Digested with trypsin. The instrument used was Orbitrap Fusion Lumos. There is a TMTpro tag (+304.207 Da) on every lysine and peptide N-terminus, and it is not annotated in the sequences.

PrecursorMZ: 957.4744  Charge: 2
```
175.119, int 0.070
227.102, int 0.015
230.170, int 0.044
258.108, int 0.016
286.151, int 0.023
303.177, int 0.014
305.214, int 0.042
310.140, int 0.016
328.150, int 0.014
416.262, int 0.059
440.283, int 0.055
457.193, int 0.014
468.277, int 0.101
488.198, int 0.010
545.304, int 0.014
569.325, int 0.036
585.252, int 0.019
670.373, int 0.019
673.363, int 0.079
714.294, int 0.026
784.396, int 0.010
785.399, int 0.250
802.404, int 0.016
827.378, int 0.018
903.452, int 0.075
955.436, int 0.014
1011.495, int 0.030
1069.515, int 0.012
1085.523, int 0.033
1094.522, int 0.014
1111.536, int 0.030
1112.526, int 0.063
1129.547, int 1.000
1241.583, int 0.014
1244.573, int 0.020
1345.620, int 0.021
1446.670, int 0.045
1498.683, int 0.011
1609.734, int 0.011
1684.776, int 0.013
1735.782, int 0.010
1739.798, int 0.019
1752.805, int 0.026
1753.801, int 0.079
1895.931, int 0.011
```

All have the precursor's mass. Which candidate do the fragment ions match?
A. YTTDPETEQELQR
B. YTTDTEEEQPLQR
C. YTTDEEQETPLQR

(A)

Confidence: 99%
Explained peaks:
y9: 1129.55
b4: 785.40
b1: 468.28
y5: 673.36
y7: 903.45
y1: 175.12
y3: 416.26
a1: 440.28
y12: 1446.67
whole tag: 305.21
b2: 569.33
y9-H2O: 1111.54
b6: 1011.50
internal PETEQE: 714.29
y2-NH3: 286.15
y11: 1345.62
y10: 1244.57
b3: 670.37
internal PETEQ: 585.25
internal EQ: 258.11
internal PET-H2O: 310.14
y6: 802.40
internal PE: 227.10
y2: 303.18
internal PET: 328.15
internal PETE: 457.19
b7-H2O: 1094.52
b8: 1241.58
y4: 545.30
b10: 1498.68
y6-H2O: 784.40
internal ETEQ: 488.20